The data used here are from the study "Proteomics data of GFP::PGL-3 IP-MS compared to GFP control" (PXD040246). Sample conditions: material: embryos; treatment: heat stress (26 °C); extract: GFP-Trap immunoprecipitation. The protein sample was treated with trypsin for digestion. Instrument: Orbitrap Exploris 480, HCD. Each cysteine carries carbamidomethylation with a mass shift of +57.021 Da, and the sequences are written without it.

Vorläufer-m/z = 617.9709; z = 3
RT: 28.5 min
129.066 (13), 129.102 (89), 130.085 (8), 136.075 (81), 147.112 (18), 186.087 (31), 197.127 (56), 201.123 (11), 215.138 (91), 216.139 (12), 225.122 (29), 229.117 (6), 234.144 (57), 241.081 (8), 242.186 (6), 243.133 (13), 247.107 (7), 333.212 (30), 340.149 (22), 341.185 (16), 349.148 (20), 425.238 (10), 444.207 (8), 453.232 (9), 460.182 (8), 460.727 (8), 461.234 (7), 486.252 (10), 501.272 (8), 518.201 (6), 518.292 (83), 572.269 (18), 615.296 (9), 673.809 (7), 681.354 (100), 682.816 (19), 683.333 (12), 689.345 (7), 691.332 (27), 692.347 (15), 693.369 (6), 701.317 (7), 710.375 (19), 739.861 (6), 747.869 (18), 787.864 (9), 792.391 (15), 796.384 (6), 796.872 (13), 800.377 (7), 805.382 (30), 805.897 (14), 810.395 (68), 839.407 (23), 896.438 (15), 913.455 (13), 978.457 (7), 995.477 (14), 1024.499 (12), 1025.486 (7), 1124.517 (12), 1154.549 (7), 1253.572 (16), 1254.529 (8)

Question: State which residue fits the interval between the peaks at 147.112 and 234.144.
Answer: The residue matching the gap of 87.032 is serine (S), residue mass 87.032.

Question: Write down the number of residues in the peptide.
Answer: Length: 16 residues.

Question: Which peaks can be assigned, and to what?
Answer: {"y1 +K": 147.11, "y2 +S": 234.14, "y3 +V": 333.21, "y5 +GQ": 518.29, "y6 +Y": 681.35, "y7 +E": 810.40, "y9 +GQ": 995.48, "y10 +E": 1124.52, "y11 +E": 1253.57, "y12^2 +K": 691.33, "y13^2 +L": 747.87, "y14^2 +D": 805.38, "b2 +EL": 243.13, "y1-H2O": 129.10, "y1-NH3": 130.09, "y7-H2O": 792.39, "y8-H2O^2": 460.73, "y9-NH3": 978.46, "y12-NH3^2": 682.82, "y14-H2O^2": 796.38, "y14-NH3^2": 796.87, "b2-H2O": 225.12, "b3-H2O": 340.15, "b4-H2O": 453.23, "b6-H2O": 710.38, "b7-H2O": 839.41, "b8-H2O": 896.44, "b9-H2O": 1024.50, "a2": 215.14, "internal GQ": 186.09, "internal LD-CO": 201.12, "internal LD": 229.12, "internal LK": 242.19, "internal YGQ": 349.15, "internal KEEG": 444.21, "internal DLKE": 486.25, "imm Y": 136.08}

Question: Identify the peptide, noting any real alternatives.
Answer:
  ELDLKEEGQEYGQVSK 99%

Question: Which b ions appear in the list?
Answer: b2.